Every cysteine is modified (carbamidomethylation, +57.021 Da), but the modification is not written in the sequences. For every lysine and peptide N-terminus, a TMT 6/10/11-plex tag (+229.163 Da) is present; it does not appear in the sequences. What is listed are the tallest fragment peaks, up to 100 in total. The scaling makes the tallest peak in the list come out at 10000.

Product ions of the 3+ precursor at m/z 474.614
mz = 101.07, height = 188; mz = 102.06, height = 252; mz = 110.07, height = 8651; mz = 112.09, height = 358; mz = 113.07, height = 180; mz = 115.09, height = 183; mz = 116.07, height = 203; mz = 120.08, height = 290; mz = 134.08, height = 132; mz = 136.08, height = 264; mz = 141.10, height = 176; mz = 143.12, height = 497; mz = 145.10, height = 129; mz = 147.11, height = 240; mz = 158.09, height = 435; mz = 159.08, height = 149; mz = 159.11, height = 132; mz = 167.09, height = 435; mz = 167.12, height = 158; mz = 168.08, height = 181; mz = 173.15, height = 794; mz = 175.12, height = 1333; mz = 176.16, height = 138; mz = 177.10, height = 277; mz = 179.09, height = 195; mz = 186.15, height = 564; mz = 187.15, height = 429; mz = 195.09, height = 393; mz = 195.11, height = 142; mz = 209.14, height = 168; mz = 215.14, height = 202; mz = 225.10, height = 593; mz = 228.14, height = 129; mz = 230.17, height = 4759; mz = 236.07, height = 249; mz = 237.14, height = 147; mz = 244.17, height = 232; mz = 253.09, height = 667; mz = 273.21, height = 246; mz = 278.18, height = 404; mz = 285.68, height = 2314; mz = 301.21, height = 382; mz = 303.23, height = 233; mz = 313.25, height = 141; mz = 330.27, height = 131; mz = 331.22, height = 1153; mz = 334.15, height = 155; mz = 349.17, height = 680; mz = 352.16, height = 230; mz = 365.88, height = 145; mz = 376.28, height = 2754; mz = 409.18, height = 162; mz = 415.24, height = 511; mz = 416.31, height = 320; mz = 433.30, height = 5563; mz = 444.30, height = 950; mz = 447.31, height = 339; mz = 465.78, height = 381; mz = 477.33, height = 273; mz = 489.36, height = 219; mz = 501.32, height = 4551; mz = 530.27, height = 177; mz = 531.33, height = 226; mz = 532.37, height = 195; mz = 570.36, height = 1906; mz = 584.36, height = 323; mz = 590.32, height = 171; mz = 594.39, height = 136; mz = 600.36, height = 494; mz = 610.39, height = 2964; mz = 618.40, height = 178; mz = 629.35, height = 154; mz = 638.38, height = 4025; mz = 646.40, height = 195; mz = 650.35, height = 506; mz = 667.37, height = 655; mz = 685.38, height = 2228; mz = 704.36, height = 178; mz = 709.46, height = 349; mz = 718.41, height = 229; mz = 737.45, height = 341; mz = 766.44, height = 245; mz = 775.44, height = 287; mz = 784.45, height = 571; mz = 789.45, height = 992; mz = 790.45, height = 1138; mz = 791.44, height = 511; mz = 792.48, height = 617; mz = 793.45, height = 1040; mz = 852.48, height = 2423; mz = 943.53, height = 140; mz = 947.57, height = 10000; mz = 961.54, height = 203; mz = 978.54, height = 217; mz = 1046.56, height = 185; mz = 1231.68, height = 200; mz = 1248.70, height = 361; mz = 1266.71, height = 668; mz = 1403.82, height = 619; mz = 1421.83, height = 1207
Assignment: TIGHVDHGK
Conf.: near certain, 99%
Chemical formula: C57[13C]8H106N16[15N]2O17; Monoisotopic mass: 1420.8192 Da; Cleavages seen: 8 of 8; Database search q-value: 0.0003; Species: Cupriavidus necator; Cleavage: one end was not made by the enzyme
Explained peaks:
110.07	H immonium
167.09	internal GH-CO
195.09	internal GH
209.14	internal HV-CO
225.10	internal DH-CO
230.17	tag ion
237.14	internal HV
253.09	internal DH
285.68	y3++
303.23	a1+
331.22	b1+
352.16	internal HVD
376.28	y1+
409.18	internal GHVD
416.31	a2+
433.30	y2+
444.30	b2+
501.32	b3+
570.36	y3+
610.39	a4+
638.38	b4+
667.37	y4-H2O+
685.38	y4+
709.46	a5+
737.45	b5+
766.44	y5-H2O+
784.45	y5+
852.48	b6+
978.54	y7+
1046.56	b8+
1421.83	p+

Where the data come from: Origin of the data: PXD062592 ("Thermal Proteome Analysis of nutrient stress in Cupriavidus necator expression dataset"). The biological source of the sample is Cupriavidus necator H16. enzyme=trypsin. Run on Q Exactive. Note that fragments of known charge are reported as if singly charged.